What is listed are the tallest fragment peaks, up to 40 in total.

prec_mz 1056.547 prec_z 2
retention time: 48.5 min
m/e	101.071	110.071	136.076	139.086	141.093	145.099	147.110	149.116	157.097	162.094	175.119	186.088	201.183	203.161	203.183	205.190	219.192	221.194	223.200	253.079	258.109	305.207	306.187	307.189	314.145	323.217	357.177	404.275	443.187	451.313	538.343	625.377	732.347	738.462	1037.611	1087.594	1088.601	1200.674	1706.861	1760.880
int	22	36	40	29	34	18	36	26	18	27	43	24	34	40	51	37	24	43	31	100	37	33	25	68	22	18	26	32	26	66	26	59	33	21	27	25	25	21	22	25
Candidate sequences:
#1 GQQEVLQEYGELISSK(+304.21) (confidence 90%)
Chemical formula: C85[13C]7H150N23[15N]O32
Calculated monoisotopic mass: 2111.1053 Da
Intensity explained: 28%
Cleavages seen: 9 of 15
Source protein: glutamate carboxypeptidase II (C7M84_003149, A0A423TNU3)
Organism: Penaeus vannamei
Precursor neutral mass: 2111.079 Da
Residues whose order the peaks leave open: G1-Q2, V5-E8, G10-L12
Ions assigned: [(451.313, "y1"), (538.343, "y2"), (625.377, "y3"), (738.462, "y4"), (1037.611, "y7"), (1200.674, "y8"), (186.088, "b2"), (314.145, "b3"), (443.187, "b4"), (357.177, "int QEV"), (101.071, "immonium Q"), (136.076, "immonium Y")]

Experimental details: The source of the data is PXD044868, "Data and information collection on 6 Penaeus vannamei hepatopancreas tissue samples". Species of origin: Penaeus vannamei. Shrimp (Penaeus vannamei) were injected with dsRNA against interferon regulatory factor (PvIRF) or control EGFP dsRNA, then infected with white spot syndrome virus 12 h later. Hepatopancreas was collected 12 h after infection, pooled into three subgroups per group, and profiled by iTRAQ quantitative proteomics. Conditions of this sample: material: hepatopancreas; treatment: white spot syndrome virus infection; time: 12 h post infection. Digestion protease: trypsin. Acquisition instrument: Q Exactive HF.